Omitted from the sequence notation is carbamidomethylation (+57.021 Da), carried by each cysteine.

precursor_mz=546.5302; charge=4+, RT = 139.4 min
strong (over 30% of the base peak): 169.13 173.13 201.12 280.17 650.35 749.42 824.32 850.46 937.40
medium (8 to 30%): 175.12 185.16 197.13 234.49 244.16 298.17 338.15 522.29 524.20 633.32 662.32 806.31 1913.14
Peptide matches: {"EAHDAQGDIPVTVTVQDFLK": "fairly high, 90%"}
Elemental formula: C96H151N25O33
Precursor error: +0.5 ppm
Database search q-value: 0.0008
Observed mass: 2182.092 Da
Residues whose order the peaks leave open: E1-H3, D4-A5, Q6-D8, P10-V13, D17-K20
Annotated peaks: internal PV-CO = 169.13, internal VT-CO = 173.13, internal PV = 197.13, internal VT = 201.12, internal PVT-H2O = 280.17, internal PVT = 298.17, b3 = 338.15, y4 = 522.29, b5 = 524.20, y5-NH3 = 633.32, y5 = 650.35, y6 = 749.42, b8-H2O = 806.31, b8 = 824.32, y7 = 850.46, b9 = 937.40

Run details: The proteins had been digested by trypsin. The mass spectrometer used for acquisition was Q Exactive Plus.